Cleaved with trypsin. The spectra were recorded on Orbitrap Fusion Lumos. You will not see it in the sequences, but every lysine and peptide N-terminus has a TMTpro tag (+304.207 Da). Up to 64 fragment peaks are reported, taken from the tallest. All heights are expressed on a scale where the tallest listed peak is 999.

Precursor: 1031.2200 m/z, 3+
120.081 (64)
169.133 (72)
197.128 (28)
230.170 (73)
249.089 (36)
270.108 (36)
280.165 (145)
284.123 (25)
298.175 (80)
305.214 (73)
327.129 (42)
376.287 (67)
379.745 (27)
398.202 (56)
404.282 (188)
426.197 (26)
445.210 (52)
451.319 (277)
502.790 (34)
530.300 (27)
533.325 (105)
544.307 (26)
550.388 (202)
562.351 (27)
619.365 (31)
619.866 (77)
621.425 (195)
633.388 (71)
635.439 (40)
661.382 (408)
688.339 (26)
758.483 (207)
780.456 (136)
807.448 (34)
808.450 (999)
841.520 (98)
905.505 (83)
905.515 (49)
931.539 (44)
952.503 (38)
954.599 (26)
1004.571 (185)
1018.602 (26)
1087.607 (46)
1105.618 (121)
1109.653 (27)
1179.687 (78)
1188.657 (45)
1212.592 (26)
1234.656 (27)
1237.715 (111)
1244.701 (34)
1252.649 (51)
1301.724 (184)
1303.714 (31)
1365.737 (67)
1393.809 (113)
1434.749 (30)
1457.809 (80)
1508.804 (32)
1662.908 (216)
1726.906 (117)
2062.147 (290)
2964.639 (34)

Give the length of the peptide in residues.
Residues: 24.

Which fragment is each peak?
120.081 immonium F, 169.133 int. PV-CO, 197.128 int. PV, 249.089 int. TM[Oxidation], 270.108 int. PGD, 280.165 int. PVT-H2O, 284.123 int. GPE, 298.175 int. PVT, 305.214 cleaved tag, 327.129 int. PGDG, 376.287 a1, 379.745 y4++, 404.282 b1, 426.197 int. PGDGV, 445.210 int. PVTM[Oxidation], 451.319 y1, 533.325 b2, 550.388 y2, 562.351 a3, 621.425 y3, 633.388 a4, 661.382 b4, 758.483 y4, 780.456 a5, 808.450 b5, 841.520 y5-CH4SO, 905.505 b6, 905.515 y5, 954.599 y6-CH4SO, 1004.571 b7, 1018.602 y6, 1087.607 b8-H2O, 1105.618 b8, 1188.657 b9-CH4SO, 1237.715 y9-CH4SO, 1244.701 y8, 1252.649 b9, 1301.724 y9, 1365.737 b10, 1393.809 y11-CH4SO, 1457.809 y11, 1662.908 y14-CH4SO, 1726.906 y14

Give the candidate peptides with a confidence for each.
#1 VEGAFPVTM[Oxidation]LPGDGVGPELM[Oxidation]HAVK - 0.99

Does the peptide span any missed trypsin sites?
Zero missed sites.